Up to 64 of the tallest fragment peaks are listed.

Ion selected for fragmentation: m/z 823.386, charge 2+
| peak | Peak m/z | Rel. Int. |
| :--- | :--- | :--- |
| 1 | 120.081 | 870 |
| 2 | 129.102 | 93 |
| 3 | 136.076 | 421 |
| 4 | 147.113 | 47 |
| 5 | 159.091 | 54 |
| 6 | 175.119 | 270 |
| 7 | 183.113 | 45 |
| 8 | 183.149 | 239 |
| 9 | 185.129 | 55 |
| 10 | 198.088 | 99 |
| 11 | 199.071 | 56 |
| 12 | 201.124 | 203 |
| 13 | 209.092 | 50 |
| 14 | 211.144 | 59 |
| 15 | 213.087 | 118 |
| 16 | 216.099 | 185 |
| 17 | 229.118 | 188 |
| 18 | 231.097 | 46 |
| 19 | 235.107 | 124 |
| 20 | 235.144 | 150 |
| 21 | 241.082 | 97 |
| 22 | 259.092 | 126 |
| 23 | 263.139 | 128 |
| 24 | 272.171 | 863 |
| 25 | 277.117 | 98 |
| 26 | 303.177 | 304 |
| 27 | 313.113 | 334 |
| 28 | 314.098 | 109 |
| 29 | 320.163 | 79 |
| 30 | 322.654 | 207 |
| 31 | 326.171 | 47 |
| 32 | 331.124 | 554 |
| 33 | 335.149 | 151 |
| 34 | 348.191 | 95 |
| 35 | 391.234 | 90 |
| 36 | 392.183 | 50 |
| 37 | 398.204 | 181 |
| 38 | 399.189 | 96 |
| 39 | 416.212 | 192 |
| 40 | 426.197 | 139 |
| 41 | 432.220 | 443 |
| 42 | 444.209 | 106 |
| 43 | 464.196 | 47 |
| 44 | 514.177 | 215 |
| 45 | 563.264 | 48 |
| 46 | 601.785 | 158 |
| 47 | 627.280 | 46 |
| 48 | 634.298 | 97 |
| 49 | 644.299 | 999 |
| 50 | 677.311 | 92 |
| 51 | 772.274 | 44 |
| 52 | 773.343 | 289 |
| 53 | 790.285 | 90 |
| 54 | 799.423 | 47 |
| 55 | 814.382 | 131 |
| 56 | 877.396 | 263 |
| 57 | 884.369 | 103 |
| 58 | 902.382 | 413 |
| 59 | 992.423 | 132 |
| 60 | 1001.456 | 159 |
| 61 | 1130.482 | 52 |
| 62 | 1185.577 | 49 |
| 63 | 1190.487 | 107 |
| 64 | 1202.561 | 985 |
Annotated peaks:
y1 +R 175.12
y2 +C(+57.02) 335.15
y3 +E 464.20
y4 +V 563.26
y5 +A 634.30
y7 +GW 877.40
y8 +D 992.42
y10 +PI 1202.56
y10^2 601.79
b2 +QS 216.10
b3 +D 331.12
b4 +I 444.21
b2-H2O 198.09
b2-NH3 199.07
b3-H2O 313.11
b3-NH3 314.10
b4-H2O 426.20
a4 416.21
prec-H2O^2 814.38
internal-DIP 326.17
imm. W 159.09
Matches:
* QSDIPIDGWAVEC(+57.02)R (99%)
Modifications: carbamidomethylation on C13 | Molecular formula: C70H108N20O24S | Matched intensity: 33% | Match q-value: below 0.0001 | Measured neutral mass: 1644.757 Da | Order taken from the database: Q1-S2, P5-I6, G8-W9
Apparently also in the isolation window: YVGVEEPDGEDFEVEEPDEGAR/3 at m/z 823.02, with b2 263.14, y3 303.18, b3 320.16, y4 432.22, y6 644.30, b6 677.31, y7 773.34, y8 902.38, y9 1001.46, b11 1190.49

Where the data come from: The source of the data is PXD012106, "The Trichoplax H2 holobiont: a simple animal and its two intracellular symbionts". The sample originates from Trichoplax sp. H2. Conditions of this sample: material: whole animals. The digesting enzyme was trypsin. Instrument and fragmentation method: Q Exactive, HCD.